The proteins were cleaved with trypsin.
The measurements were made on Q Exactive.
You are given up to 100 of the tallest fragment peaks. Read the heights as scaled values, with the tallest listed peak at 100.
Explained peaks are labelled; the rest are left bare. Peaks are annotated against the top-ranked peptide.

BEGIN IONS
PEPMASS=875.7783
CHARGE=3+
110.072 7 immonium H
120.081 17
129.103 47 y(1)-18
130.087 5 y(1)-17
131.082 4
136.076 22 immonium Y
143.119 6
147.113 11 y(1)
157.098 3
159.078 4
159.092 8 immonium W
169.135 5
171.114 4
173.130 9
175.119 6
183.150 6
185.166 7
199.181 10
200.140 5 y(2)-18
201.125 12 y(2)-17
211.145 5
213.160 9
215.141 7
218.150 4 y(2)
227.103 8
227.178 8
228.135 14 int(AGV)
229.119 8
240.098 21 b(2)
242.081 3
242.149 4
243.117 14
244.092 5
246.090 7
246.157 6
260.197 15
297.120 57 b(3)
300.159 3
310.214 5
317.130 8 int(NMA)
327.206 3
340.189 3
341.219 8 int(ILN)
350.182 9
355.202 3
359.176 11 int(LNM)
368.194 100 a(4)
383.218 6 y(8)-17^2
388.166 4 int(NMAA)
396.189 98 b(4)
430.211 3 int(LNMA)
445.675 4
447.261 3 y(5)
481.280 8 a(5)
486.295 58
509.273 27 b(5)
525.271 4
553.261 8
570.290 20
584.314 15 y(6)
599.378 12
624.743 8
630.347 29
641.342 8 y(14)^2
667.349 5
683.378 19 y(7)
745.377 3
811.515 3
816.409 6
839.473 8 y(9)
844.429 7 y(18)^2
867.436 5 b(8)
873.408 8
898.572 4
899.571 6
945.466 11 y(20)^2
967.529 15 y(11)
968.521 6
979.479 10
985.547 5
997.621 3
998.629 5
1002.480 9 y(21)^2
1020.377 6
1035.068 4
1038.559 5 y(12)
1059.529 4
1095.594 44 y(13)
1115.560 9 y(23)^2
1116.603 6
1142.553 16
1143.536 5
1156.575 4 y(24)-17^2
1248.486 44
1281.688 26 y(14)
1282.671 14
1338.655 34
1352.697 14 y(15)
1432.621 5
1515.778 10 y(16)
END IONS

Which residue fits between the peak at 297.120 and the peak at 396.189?
The gap is 99.069, which matches valine (V), residue mass 99.068.

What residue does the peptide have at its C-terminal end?
Lysine, written K.

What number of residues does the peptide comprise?
Its length is 27 residues.

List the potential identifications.
[Gln->pyro-Glu]-QQGVILNMAATYAWGAGAGVVHSAAAK
Confidence: firm